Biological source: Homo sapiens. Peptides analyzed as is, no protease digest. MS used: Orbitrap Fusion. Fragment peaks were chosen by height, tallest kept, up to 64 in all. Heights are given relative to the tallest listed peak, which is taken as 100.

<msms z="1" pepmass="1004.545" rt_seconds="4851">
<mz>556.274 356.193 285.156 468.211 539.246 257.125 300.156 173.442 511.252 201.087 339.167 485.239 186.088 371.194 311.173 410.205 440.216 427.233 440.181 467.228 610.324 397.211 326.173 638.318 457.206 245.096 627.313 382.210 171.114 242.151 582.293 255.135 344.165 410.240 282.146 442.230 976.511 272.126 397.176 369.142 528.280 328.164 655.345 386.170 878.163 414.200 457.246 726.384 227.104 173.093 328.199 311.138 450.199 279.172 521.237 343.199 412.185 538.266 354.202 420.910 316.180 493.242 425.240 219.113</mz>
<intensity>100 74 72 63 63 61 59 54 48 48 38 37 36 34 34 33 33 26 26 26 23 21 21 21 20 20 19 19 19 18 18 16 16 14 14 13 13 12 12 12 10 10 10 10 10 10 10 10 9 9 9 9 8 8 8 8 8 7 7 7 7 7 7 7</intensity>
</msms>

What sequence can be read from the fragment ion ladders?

For the precursor at m/z 1004.545 in charge state 1+, the neutral mass is 1003.538 Da.

b series, read from the N-terminus, starting from a proton (1.007):
b2 201.087: +200.080 = a mass that would fit A + E, or C + P
b3 300.156: +99.069 = V
b4 371.194: +71.038 = A
b5 485.239: +114.045 = N
b6 556.274: +71.035 = A
b7 655.345: +99.071 = V
b8 726.384: +71.039 = A
Beyond the last b ion, up to the whole peptide (MH+, less water): 260.15 = a mass that would fit F + L/I

The steps fix [gap 200.080]VANAVA[gap 260.15], where a mass stands for residues that they leave open.

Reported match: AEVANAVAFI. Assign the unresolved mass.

AE accounts for the 200.080 gap (calc. 200.080).
FI accounts for the 260.15 gap (calc. 260.152).
Total: 1003.534 Da calculated, 1003.538 Da from the precursor.

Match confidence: very high
Ions assigned: 173.093 a(2), 201.087 b(2), 242.151 internal AVA, 257.125 internal ANA, 279.172 y(2), 285.156 internal VAN, 300.156 b(3), 343.199 a(4), 356.193 internal VANA, 371.194 b(4), 414.200 internal EVAN, 457.246 a(5), 467.228 b(5)-H2O, 468.211 b(5)-NH3, 485.239 b(5), 528.280 a(6), 538.266 b(6)-H2O, 539.246 b(6)-NH3, 556.274 b(6), 638.318 b(7)-NH3, 655.345 b(7), 726.384 b(8)